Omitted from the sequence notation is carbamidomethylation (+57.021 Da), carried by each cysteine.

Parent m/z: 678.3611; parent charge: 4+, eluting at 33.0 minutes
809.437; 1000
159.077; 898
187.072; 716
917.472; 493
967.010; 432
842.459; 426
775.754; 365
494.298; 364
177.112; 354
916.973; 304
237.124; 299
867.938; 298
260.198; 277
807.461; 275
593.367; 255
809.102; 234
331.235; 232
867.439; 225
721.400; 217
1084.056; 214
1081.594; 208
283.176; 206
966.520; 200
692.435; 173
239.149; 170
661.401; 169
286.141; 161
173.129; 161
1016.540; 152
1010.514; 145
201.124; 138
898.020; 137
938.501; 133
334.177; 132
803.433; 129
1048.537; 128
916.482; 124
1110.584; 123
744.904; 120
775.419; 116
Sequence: DAVTYTEHAKRKTVTAMDVVYALK (prob. 0.90)
Mods: none
Mass error: -0.3 ppm
Explained intensity: 40%
Bonds covered: 11 of 23
Organism: Drosophila melanogaster
Observed mass: 2709.415 Da
Residues the ladder does not order: D1-A2, Y5-V14, T15-A16, L23-K24
Peak identities:
809.437; 1000 <?>
159.077; 898 <a2>
187.072; 716 <b2>
917.472; 493 <?>
967.010; 432 <?>
842.459; 426 <?>
775.754; 365 <?>
494.298; 364 <y4>
177.112; 354 <?>
916.973; 304 <?>
237.124; 299 <?>
867.938; 298 <?>
260.198; 277 <y2>
807.461; 275 <y7>
593.367; 255 <y5>
809.102; 234 <y21³⁺>
331.235; 232 <y3>
867.439; 225 <?>
721.400; 217 <?>
1084.056; 214 <?>
1081.594; 208 <?>
283.176; 206 <?>
966.520; 200 <?>
692.435; 173 <y6>
239.149; 170 <?>
661.401; 169 <?>
286.141; 161 <b3>
173.129; 161 <int(VT-CO)>
1016.540; 152 <?>
1010.514; 145 <?>
201.124; 138 <int(VT)>
898.020; 137 <?>
938.501; 133 <y8>
334.177; 132 <int(VYA)>
803.433; 129 <?>
1048.537; 128 <?>
916.482; 124 <?>
1110.584; 123 <y10>
744.904; 120 <?>
775.419; 116 <y20³⁺>

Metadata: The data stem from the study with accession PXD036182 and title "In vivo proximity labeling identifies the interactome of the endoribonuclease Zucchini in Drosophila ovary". The sample under study is from Drosophila melanogaster. Sample details: material: ovary; genotype: transgenic Zucchini-TurboID; treatment: bait: Zucchini-TurboID; extract: streptavidin-enriched biotinylated peptides. Protease: trypsin. Mass spectrometer Orbitrap Eclipse, fragmentation HCD.